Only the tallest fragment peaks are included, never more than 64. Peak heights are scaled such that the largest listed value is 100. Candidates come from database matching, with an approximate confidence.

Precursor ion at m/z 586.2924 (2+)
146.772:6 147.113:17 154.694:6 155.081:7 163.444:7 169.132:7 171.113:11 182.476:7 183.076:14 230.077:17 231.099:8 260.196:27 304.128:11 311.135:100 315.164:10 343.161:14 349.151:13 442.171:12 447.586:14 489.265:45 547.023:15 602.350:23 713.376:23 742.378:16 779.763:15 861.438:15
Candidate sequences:
* (-17.03)-QAQMQIGGDIK (secure, 99%)
Modifications: cyclisation to pyroglutamate on the N-terminus; Precursor mass error: -0.1 ppm; Share of listed intensity explained: 67%; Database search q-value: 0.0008
Ions assigned:
b3	311.135
y5	489.265
y2	260.196
y6	602.350
y7-NH3	713.376
int(GGD)	230.077
y1	147.113
int(IGGD)	343.161
b2	183.076
b4	442.171
int(IG)	171.113
a2	155.081

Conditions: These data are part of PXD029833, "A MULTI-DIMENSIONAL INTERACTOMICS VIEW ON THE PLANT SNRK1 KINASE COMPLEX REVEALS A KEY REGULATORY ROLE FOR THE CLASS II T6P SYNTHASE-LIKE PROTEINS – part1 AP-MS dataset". Sample organism: Arabidopsis thaliana. Proteolytic enzyme: trypsin.